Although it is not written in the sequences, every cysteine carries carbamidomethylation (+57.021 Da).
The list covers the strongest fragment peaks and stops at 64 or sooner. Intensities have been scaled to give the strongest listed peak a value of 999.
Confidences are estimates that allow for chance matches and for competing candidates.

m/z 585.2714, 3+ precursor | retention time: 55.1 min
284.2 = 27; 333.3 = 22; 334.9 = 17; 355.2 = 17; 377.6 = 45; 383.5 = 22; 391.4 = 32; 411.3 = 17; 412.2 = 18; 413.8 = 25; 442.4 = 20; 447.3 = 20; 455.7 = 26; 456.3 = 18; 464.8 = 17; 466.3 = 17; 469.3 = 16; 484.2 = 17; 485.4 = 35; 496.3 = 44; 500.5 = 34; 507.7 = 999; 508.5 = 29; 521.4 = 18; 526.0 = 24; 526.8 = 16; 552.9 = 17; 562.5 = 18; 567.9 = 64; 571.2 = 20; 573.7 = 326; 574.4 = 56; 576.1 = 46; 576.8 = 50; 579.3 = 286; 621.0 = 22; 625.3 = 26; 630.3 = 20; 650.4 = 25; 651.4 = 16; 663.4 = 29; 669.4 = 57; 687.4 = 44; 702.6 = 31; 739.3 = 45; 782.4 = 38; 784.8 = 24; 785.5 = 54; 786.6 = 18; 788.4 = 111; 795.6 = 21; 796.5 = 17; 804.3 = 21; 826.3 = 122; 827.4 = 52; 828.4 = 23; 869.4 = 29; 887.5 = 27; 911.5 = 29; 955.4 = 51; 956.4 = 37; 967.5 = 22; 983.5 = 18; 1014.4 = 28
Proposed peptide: QGNEKEIESNEYWK
ID confidence: confident
Runners-up: -
Calculated mass: 1752.7955 Da; Precursor error: -1.8 ppm; Cleavages seen: 7 of 13; Measured neutral mass: 1752.792 Da
Ions assigned: 333.3 y2 | 496.3 y3 | 579.3 precursor-18^3 | 625.3 y4 | 663.4 y10^2 | 739.3 y5 | 826.3 y6 | 827.4 y6 13C | 955.4 y7 | 956.4 y7 13C

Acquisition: Species of origin: Magallana gigas. Sample conditions: material: gill mitochondria; extract: phosphoprotein-enriched mitochondrial proteins. Enzyme used for proteolysis: trypsin. Method used for fragmentation: CID. The fragment scans are low resolution (about ±0.5 m/z).